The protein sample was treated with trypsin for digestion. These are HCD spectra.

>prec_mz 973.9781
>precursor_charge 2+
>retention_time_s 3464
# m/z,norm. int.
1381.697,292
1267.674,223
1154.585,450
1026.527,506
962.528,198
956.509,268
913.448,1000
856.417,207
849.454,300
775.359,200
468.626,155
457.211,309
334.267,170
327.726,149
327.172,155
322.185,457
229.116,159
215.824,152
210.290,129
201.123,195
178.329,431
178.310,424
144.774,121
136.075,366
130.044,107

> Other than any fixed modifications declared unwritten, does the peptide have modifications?
Yes, this peptide carries oxidation on M15.

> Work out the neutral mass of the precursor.
1945.942 Da [(m/z − 1.00728) × 2].

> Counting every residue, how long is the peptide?
The peptide has 17 residues.

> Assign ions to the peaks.
136.08 Imm-Y, 201.12 a2, 229.12 b2, 457.21 y3, 775.36 b7-H2O, 856.42 y7, 913.45 y8, 962.53 y9-CH4SO, 1026.53 y9, 1154.59 y10, 1267.67 y11, 1381.70 y12

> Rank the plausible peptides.
* EVYSSNLQLGGTQIM[+15.9949]YK (0.99)

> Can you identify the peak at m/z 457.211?
m/z 457.211, ion y3, the last 3 residues (MYK), charge 1+.

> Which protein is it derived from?
Acetyl-CoA carboxylase (Rt10032_c06g2756, A0A511KED7, Rhodotorula toruloides), residues 2051 to 2067; the same sequence is also encoded elsewhere (other genes: 3).